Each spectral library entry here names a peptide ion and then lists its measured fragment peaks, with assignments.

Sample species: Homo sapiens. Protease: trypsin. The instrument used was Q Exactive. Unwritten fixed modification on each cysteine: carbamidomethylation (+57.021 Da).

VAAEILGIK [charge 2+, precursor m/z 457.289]
136.061 9
143.079 5
143.118 50 a2
147.112 8 y1
158.836 4
171.112 32 b2
175.118 7
187.108 8
208.548 5
217.311 5
228.739 11
243.086 26
260.198 9 y2
307.684 5
355.180 9
359.135 65
371.189 8 b4
373.281 7
396.097 6
414.106 10
414.240 11
419.024 6
439.101 100
442.228 6
484.272 6 b5
555.313 7
562.469 6
672.423 6 y6
743.467 26 y7
814.503 28 y8
Certainty: 99%

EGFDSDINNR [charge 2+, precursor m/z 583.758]
120.081 100 imm(F)
127.087 3
129.102 7
136.062 47
139.087 7
141.066 7
152.056 41
155.081 2
158.092 6 y1-NH3
159.075 2 a2
166.097 7
167.080 6
169.061 13 b2-H2O
175.119 36 y1
177.102 9 internal-GF-CO
185.078 4
187.071 12 b2
194.092 2
195.087 7
203.066 7 internal-DS
205.097 3 internal-GF
211.119 6
212.103 7
213.086 4
219.076 2
230.091 6
235.109 6 internal-FD-CO
239.113 27
257.160 6
263.104 7 internal-FD
272.135 2 y2-NH3
274.188 9
281.124 2
282.109 6
288.134 16
289.162 7 y2
295.140 3
296.132 7
300.082 6
312.050 9
314.152 12
314.644 4
316.127 9 b3-H2O
320.126 3 internal-GFD
323.158 19
323.656 3
330.060 2
330.678 2
348.070 2
355.220 2
369.150 2
385.152 8
386.180 11 y3-NH3
394.670 2
403.206 31 y3
410.216 3
413.680 2
421.257 6
427.183 8
431.155 10 b4-H2O
436.192 4
448.704 10
457.710 9
461.253 2
478.213 3
478.278 51
489.221 16
499.265 3 y4-NH3
507.233 15
516.289 49 y4
537.252 4
558.237 13
559.228 3
575.299 2
576.251 11
593.304 21
615.204 2
631.315 37 y5
660.352 2
672.310 4
689.336 3
690.322 20
700.335 3 y6-H2O
707.348 29
718.347 69 y6
761.359 11
770.323 3
779.380 3
788.331 3
815.361 13 y7-H2O
816.349 2 y7-NH3
833.376 61 y7
861.427 4
862.408 8
942.417 2
959.427 5
976.447 17
980.441 8 y8
1037.466 3 y9
1074.496 5
Certainty: 99%

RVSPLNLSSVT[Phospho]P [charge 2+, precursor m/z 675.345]
134.176 7
136.062 39
152.057 100
181.097 9
199.107 33 y2-H3PO4
225.098 14
279.073 7 y2-H2O
312.048 8
338.183 7
343.206 6 b3
354.899 11
357.178 10
425.249 6 b8-H2O++
561.736 6
617.845 7
626.357 55 parent-H3PO4++
667.385 14 b6
689.357 7
706.378 15
867.503 11 b8
954.530 11 b9
1025.619 10
1053.606 16 b10
1136.639 44 b11-H3PO4
1262.051 7
1404.590 9
1588.070 11
2308.488 9
Certainty: 99%

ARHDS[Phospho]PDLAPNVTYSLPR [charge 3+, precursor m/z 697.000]
133.149 5
136.064 41
152.057 100
154.668 5
167.081 7
173.056 6
175.119 9 y1
212.103 57 internal-PN
255.144 10 y2-NH3
258.143 6
265.258 6
272.171 10 y2
311.171 10 internal-PNV
312.045 5
325.150 8
355.143 6
381.170 12 b7-H3PO4++
409.368 5
414.197 25
430.158 79 b7++
472.290 25 y4
473.228 6 b9-H3PO4++
486.700 22 b8++
522.219 8 b9++
523.784 8 y9++
549.259 39
635.350 54 y5
671.352 7
736.398 87 y6
761.325 11 b7-H3PO4
835.466 23 y7
859.310 28 b7
874.415 8 b8-H3PO4
917.463 8
945.449 44 b9-H3PO4
949.508 28 y8
972.400 8 b8
1043.428 32 b9
1046.562 84 y9
2076.367 7
Certainty: 99%